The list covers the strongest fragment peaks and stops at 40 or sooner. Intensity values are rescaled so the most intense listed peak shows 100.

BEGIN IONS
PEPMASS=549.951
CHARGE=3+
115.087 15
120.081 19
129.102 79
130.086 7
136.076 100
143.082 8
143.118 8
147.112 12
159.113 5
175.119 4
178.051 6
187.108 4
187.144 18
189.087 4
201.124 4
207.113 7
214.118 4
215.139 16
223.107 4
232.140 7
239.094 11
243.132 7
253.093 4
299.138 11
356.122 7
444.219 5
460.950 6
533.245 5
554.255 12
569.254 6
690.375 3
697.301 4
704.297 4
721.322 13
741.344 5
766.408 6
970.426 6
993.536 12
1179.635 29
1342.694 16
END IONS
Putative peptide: AAYYSVNIDKYNVK
Probability correct: 90%
Also possible: nothing close
Modifications: none
Calculated monoisotopic mass: 1646.8304 Da
Intensity explained: 59%
Cleavages seen: 6 of 13
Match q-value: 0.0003
From protein: Glycoside hydrolase family 92 (Fjoh_2041, A5FI93)
Position in protein: 137-150
Taxon: Flavobacterium johnsoniae
Fragment matches: 115.087 a2 | 129.102 y1-H2O | 130.086 y1-NH3 | 136.076 immonium Y | 143.082 b2 | 147.112 y1 | 159.113 int. SV-CO | 187.108 int. SV | 214.118 int. VN | 766.408 y6 | 993.536 y8 | 1179.635 y10 | 1342.694 y11

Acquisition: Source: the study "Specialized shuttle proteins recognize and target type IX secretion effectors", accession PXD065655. Sample origin: Flavobacterium johnsoniae. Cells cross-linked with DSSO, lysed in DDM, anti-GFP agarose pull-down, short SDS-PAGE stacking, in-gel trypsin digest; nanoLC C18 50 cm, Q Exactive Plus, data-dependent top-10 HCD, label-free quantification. Sample conditions: strain: CJ1827 (streptomycin-resistant derivative of ATCC 17061); material: cell lysate; medium: Casitone Yeast Extract (CYE); extract: anti-GFP co-immunoprecipitation after DSSO cross-linking. Proteins were proteolysed with trypsin. Tandem mass spectra were obtained on Q Exactive Plus. Fragment peaks have been charge-reduced to 1+ wherever their charge could be determined.